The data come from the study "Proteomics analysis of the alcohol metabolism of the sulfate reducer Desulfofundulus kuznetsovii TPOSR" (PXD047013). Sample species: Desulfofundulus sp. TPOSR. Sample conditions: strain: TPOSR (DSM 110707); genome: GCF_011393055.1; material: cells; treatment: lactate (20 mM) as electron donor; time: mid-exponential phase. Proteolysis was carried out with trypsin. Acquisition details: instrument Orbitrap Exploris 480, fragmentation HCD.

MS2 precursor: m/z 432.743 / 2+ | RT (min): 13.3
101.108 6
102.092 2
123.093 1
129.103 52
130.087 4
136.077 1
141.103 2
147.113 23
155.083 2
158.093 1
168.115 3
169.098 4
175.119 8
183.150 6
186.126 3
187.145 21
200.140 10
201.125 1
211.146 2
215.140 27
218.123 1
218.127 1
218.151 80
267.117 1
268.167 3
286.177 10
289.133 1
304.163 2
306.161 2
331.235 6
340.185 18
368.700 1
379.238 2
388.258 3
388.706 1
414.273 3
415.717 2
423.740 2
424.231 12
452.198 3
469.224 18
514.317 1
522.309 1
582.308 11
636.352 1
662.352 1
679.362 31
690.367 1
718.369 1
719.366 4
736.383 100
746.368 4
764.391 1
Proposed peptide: KGPIYMR, 99%
Modifications: none
Formula: C39H65N11O9S
Matched intensity: 47%
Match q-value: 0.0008
Protein: Adenylylsulfate reductase subunit A (SAMN02745219_03058, A0A1M6L506)
Specificity: one end was not made by the enzyme
Explained peaks: 175.119 -> y1+, 306.161 -> y2+, 469.224 -> y3+, 582.308 -> y4+, 679.362 -> y5+, 340.185 -> y5++, 736.383 -> y6+, 186.126 -> b2+, 690.367 -> b6+, 158.093 -> y1-NH3+, 289.133 -> y2-NH3+, 452.198 -> y3-NH3+, 168.115 -> b2-H2O+, 169.098 -> b2-NH3+, 379.238 -> b4-NH3+, 101.108 -> a1+, 423.740 -> precursor-H2O++, 424.231 -> precursor-NH3++, 155.083 -> int. GP, 183.150 -> int. PI-CO, 211.146 -> int. PI, 268.167 -> int. GPI, 136.077 -> Imm-Y